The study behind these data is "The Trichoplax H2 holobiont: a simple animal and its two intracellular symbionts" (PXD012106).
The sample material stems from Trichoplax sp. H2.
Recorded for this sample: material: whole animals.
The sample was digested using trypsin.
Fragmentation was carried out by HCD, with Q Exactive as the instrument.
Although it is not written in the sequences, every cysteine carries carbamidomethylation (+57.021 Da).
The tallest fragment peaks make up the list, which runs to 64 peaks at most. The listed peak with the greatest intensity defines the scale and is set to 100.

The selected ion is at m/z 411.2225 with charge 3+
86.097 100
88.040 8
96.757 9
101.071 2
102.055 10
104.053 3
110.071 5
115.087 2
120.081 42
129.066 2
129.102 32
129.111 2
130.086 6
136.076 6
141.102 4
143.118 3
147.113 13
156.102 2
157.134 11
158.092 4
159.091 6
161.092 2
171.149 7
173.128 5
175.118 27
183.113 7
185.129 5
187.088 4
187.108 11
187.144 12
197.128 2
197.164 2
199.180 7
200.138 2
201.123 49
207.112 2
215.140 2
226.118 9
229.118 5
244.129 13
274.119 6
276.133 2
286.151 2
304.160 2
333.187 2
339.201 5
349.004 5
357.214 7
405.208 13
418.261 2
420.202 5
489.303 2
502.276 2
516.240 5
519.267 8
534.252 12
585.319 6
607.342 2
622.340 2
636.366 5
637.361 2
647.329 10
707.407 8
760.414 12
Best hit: DLDKLIETER
Confidence: 99%
Monoisotopic mass: 1230.6456 Da | Error: +0.1 ppm | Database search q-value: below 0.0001 | Observed mass: 1230.646 Da
Assignments:
86.097 100 immonium L/I
88.040 8 a1
96.757 9 n/a
101.071 2 n/a
102.055 10 immonium E
104.053 3 n/a
110.071 5 n/a
115.087 2 n/a
120.081 42 n/a
129.066 2 n/a
129.102 32 n/a
129.111 2 n/a
130.086 6 n/a
136.076 6 n/a
141.102 4 n/a
143.118 3 n/a
147.113 13 n/a
156.102 2 n/a
157.134 11 n/a
158.092 4 y1-17
159.091 6 n/a
161.092 2 n/a
171.149 7 n/a
173.128 5 n/a
175.118 27 y1
183.113 7 n/a
185.129 5 n/a
187.088 4 n/a
187.108 11 n/a
187.144 12 n/a
197.128 2 n/a
197.164 2 n/a
199.180 7 n/a
200.138 2 n/a
201.123 49 a2
207.112 2 n/a
215.140 2 n/a
226.118 9 n/a
229.118 5 b2
244.129 13 DK internal
274.119 6 n/a
276.133 2 n/a
286.151 2 y2-18
304.160 2 y2
333.187 2 n/a
339.201 5 n/a
349.004 5 n/a
357.214 7 LDK internal
405.208 13 y3
418.261 2 n/a
420.202 5 n/a
489.303 2 n/a
502.276 2 y8^2
516.240 5 y4-18
519.267 8 n/a
534.252 12 y4
585.319 6 b5
607.342 2 n/a
622.340 2 n/a
636.366 5 n/a
637.361 2 n/a
647.329 10 y5
707.407 8 n/a
760.414 12 y6